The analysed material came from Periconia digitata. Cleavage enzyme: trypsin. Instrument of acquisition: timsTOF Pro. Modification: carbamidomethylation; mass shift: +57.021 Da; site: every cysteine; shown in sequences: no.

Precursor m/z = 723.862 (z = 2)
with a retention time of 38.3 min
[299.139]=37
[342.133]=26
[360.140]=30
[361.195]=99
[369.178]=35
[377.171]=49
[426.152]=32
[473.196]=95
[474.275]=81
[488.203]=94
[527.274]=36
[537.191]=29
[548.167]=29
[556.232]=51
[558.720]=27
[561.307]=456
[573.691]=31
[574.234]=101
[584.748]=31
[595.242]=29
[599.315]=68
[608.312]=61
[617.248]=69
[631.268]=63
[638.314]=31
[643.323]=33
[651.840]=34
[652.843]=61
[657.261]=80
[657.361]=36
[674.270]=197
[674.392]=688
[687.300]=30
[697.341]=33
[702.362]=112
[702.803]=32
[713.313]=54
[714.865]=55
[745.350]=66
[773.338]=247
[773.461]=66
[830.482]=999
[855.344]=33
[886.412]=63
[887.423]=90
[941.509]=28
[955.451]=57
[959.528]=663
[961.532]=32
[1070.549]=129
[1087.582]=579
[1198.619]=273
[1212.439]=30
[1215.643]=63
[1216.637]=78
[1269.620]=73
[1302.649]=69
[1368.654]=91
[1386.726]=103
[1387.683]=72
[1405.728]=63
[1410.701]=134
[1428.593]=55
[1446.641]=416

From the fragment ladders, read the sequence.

Precursor (2+) at m/z 723.862: neutral mass 1445.709 Da.

y series from the C-terminal end, starting value H2O + H+ (19.018):
y2 361.195: +342.177 = a gap, perhaps R + W
y3 474.275: +113.080 = L/I
y4 561.307: +87.032 = S
y5 674.392: +113.085 = L/I
y6 773.461: +99.069 = V
y7 830.482: +57.021 = G
y8 959.528: +129.046 = E
y9 1087.582: +128.054 = Q
y10 1215.643: +128.061 = Q
Remaining mass between the last y ion and MH+: 231.07 = a gap, perhaps A + C(+57.02)

The b ions, taken from the N-terminus, build up from a proton (1.007):
b 488.203: +487.196 = a stretch of undetermined residues
b 617.248: +129.045 = E
b 674.270: +57.022 = G
b 773.338: +99.068 = V
b 886.412: +113.074 = L/I

Reading, N- to C-terminus: [gap 231.07]QQEGVLSL[gap 342.177] (unresolved stretches are given as masses). Leu and Ile weigh the same, so both are written L.

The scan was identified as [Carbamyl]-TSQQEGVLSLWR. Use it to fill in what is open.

[Carbamyl]-TS weighs 231.086, for the gap of 231.07.
WR weighs 342.180, for the gap of 342.177.
Whole peptide: calculated 1445.726 Da, measured 1445.709.

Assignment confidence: fairly high, 85%
Ions assigned:
b(3)-H2O 342.133
y(2) 361.195
SQQE internal 473.196
y(3) 474.275
b(4) 488.203
y(4) 561.307
y(10)-H2O²⁺ 599.315
b(5) 617.248
y(11)-NH3²⁺ 643.323
y(11)²⁺ 651.840
y(5)-NH3 657.361
b(6) 674.270
y(5) 674.392
precursor-H2O²⁺ 714.865
b(7) 773.338
y(6) 773.461
y(7) 830.482
b(8) 886.412
y(8)-H2O 941.509
b(9)-H2O 955.451
y(8) 959.528
y(9)-NH3 1070.549
y(9) 1087.582
y(10)-NH3 1198.619
y(10) 1215.643
y(10) 13C 1216.637